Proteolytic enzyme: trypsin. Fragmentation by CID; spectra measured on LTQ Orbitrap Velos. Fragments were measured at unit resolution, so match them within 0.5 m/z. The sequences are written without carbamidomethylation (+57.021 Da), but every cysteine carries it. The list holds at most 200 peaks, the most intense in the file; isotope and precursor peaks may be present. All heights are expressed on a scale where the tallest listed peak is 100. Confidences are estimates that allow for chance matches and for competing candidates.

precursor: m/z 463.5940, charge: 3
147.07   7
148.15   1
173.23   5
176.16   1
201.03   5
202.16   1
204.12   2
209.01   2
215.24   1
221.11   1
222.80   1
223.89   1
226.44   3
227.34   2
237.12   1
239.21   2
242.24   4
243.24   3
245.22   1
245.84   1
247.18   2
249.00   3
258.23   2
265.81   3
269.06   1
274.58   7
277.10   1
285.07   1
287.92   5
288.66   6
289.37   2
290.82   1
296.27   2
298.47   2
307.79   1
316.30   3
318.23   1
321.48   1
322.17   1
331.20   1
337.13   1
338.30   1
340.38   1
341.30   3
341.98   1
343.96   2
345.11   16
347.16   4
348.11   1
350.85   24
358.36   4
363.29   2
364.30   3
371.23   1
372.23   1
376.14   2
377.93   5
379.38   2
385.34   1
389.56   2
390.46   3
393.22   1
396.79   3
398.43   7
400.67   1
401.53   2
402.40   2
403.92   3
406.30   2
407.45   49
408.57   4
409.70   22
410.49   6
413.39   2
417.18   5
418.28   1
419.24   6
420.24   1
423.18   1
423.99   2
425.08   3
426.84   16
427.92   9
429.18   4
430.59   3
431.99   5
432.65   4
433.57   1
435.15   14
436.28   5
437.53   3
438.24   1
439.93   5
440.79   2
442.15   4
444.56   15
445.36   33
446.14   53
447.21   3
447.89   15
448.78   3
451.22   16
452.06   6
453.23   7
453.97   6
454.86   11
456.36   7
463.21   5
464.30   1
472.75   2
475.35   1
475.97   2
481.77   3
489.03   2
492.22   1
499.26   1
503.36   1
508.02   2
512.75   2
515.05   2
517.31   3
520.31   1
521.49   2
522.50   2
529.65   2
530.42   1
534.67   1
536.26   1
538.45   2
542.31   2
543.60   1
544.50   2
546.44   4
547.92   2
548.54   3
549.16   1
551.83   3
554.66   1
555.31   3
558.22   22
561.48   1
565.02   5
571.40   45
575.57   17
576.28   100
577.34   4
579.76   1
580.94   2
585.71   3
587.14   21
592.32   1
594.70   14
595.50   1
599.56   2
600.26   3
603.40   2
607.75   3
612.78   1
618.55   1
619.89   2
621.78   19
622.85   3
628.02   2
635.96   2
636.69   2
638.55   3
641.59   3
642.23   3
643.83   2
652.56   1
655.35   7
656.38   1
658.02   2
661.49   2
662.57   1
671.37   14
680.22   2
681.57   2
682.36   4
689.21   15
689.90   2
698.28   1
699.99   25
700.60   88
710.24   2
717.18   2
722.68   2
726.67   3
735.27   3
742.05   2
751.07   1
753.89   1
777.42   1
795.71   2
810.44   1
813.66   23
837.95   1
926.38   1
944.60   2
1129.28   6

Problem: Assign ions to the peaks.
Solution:
y1 147.07
y4 456.36
y5 571.40
y6 700.60
y6^2+ 350.85
y7 813.66
y7^2+ 407.45
y10^2+ 594.70
b3 316.30
b5 576.28
b6 689.21
b6^2+ 345.11
b7^2+ 409.70
b11^2+ 621.78
y8-18^2+ 454.86
b4-18 445.36
b5-18 558.22
b6-18 671.37
a4 435.15
b5 iso1 577.34

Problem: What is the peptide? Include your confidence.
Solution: {"TVDFILEDPVIK": "confident, 99%"}

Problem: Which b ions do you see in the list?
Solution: b3, b5, b6, b7 and b11.

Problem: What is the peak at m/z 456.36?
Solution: The annotation at m/z 456.36 is y4, which stands for the last 4 residues (PVIK), charge 1+.